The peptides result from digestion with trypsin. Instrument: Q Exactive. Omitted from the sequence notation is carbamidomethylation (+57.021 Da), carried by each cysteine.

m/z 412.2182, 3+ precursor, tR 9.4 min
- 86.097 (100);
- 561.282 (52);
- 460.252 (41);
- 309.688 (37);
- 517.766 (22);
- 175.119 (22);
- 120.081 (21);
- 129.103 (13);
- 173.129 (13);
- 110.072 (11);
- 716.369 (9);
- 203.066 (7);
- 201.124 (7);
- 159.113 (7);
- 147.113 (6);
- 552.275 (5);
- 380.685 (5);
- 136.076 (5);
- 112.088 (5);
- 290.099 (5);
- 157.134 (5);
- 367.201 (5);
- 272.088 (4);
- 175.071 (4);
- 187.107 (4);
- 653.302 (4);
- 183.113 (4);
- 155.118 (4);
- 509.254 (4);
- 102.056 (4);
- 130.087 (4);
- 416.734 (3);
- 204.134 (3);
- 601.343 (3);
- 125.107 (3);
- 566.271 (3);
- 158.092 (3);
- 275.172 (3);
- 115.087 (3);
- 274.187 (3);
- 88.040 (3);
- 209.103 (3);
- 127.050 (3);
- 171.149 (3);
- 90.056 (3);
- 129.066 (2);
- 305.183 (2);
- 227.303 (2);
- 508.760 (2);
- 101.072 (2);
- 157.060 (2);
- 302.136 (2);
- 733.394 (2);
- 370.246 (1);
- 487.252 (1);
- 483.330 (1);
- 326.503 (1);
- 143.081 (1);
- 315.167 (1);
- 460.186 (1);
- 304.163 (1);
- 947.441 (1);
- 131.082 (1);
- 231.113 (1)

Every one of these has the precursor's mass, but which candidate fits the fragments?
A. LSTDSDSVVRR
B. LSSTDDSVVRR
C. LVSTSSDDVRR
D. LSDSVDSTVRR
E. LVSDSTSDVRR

Answer: D, LSDSVDSTVRR. Matched b and y ions: 4 for A, 4 for B, 2 for C, 9 for D and 4 for E.

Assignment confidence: very strong
Identified fragments:
  86.097 imm(L/I)
  88.040 imm(D)
  112.088 imm(R-NH3)
  158.092 y1-NH3
  159.113 int SV-CO
  173.129 a2
  175.071 int SD-CO
  175.119 y1
  183.113 b2-H2O
  187.107 int SV
  201.124 b2
  203.066 int SD
  272.088 int SDS-H2O
  290.099 int SDS
  302.136 int DSV
  309.688 y5++
  367.201 y6++
  416.734 y7++
  460.252 y8++
  508.760 y9-H2O++
  509.254 y9-NH3++
  517.766 y9++
  552.275 y10-H2O++
  561.282 y10++
  601.343 y5-NH3
  716.369 y6-NH3
  733.394 y6